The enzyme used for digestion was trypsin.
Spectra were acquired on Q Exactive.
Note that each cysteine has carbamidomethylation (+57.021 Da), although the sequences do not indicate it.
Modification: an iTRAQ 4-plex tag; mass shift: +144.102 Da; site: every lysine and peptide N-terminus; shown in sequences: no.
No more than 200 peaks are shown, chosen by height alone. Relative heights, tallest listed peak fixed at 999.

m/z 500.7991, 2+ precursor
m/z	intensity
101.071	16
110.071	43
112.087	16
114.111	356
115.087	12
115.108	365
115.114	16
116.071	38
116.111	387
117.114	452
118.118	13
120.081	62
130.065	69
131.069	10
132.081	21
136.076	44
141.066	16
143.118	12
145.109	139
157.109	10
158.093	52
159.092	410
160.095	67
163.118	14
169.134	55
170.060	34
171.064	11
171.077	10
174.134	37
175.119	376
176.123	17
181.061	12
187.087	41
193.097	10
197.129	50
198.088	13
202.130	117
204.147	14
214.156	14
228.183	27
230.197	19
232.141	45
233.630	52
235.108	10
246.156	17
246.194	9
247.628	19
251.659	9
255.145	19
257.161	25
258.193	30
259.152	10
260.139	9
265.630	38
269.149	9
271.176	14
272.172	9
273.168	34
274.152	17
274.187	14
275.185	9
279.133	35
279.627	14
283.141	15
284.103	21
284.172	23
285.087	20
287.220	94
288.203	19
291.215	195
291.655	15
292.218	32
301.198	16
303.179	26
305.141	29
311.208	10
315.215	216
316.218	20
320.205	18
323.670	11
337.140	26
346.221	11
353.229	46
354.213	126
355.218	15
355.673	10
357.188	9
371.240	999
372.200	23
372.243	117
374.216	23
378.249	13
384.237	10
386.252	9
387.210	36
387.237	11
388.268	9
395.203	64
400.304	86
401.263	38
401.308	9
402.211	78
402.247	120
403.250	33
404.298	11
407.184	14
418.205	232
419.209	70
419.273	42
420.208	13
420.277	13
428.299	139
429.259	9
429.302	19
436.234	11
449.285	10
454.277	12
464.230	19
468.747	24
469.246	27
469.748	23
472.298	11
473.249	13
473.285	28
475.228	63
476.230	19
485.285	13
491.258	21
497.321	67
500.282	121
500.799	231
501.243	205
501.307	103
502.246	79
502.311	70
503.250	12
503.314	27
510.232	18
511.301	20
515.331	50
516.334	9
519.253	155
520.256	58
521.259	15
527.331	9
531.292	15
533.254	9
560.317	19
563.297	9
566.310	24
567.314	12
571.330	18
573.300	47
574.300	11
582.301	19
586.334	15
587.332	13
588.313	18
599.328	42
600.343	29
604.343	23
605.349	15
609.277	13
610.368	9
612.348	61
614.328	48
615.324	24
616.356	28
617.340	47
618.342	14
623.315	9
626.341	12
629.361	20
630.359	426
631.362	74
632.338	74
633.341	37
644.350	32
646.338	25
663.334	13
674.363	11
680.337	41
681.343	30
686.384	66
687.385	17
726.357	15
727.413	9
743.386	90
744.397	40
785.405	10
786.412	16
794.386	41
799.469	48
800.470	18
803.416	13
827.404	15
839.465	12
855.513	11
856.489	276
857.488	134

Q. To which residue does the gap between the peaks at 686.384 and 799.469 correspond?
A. With a residue mass of 113.084, leucine or isoleucine (L/I) matches the gap of 113.085.

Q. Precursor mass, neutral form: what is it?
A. 999.584 Da. Working: subtract the proton mass 1.00728 from the m/z, then multiply by 2.

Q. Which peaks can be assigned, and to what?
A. 371.240 y3; 117.114 reporter; 630.359 b5; 116.111 reporter; 175.119 y1; 115.108 reporter; 114.111 reporter; 500.799 prec 2+; 315.215 b2; 145.109 tag ion; 428.299 b3; 354.213 y3-NH3; 372.243 y3 isotope; 202.130 b1; 287.220 a2; 400.304 a3; 631.362 b5 isotope; 497.321 b4-H2O; 686.384 y6; 612.348 b5-H2O; 169.134 internal PV-CO; 158.093 y1-NH3; 197.129 internal PV; 515.331 b4; 799.469 y7; 573.300 y5; 353.229 y3-H2O; 174.134 a1; 257.161 y2-NH3; 316.218 b2 isotope; 429.302 b3 isotope; 800.470 y7 isotope; 687.385 y6 isotope; 176.123 y1 isotope; 115.114 reporter; 112.087 immonium R-NH3; 355.218 y3-NH3 isotope; 274.187 y2; 118.118 reporter isotope; 574.300 y5 isotope; 157.109 y1-H2O; 727.413 b6; 516.334 b4 isotope; 401.308 a3 isotope

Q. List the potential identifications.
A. GLLSDPVR
Confidence: 99%
Other possibilities: none

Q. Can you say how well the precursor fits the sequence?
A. The m/z should be 500.7990 in theory, so the error is +0.2 ppm.